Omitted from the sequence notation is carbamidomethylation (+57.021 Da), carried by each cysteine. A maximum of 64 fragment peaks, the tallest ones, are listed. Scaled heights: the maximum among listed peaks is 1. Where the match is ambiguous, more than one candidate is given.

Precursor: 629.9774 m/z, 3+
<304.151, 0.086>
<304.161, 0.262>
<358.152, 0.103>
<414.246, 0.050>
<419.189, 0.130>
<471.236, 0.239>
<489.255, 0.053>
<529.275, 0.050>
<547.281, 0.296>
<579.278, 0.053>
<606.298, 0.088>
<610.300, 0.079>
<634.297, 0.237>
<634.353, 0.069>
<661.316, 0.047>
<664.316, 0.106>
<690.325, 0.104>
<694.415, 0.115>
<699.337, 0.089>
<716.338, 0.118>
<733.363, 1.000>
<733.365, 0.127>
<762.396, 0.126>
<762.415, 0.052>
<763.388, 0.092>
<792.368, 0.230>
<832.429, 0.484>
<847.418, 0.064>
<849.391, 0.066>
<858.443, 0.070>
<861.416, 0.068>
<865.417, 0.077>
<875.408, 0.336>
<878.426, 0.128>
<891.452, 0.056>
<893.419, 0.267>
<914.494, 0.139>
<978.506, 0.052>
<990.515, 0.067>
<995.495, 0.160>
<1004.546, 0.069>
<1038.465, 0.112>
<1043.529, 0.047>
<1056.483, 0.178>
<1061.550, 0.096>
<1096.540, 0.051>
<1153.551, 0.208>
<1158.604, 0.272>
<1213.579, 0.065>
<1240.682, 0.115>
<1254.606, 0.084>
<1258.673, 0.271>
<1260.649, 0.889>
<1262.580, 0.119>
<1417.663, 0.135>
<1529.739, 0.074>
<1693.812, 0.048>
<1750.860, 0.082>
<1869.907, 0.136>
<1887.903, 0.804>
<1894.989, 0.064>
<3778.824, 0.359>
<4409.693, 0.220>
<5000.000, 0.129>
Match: HGYIYTGTYVWKDER
Chance of being right: 99%
Modifications: none | Chemical formula: C88H122N22O25 | Calculated monoisotopic mass: 1886.8951 Da | Error: +8.1 ppm | Measured neutral mass: 1886.910 Da | Order not shown by the fragments: E14-R15
Fragment annotation:
733.363 → y5
1887.903 → prec
832.429 → y6
875.408 → b8-H2O
547.281 → y4
893.419 → b8
304.161 → y2
471.236 → b4
634.297 → b5
792.368 → b7
1153.551 → y9
1056.483 → b9
995.495 → y7
1417.663 → y11
419.189 → y3
716.338 → y5-NH3
1038.465 → b9-H2O
358.152 → b3
1254.606 → y10
1750.860 → y14
865.417 → a8
847.418 → y13++
489.255 → y7-H2O++
1096.540 → y8
529.275 → y4-H2O
1693.812 → y13

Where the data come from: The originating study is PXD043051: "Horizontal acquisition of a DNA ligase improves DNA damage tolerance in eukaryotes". In terms of species, the sample is from Adineta vaga. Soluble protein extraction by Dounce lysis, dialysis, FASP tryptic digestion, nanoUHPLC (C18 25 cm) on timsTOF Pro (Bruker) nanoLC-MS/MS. Conditions of this sample: material: whole animal soluble protein extract. Proteins were subjected to digestion with trypsin. Spectrometer: timsTOF Pro.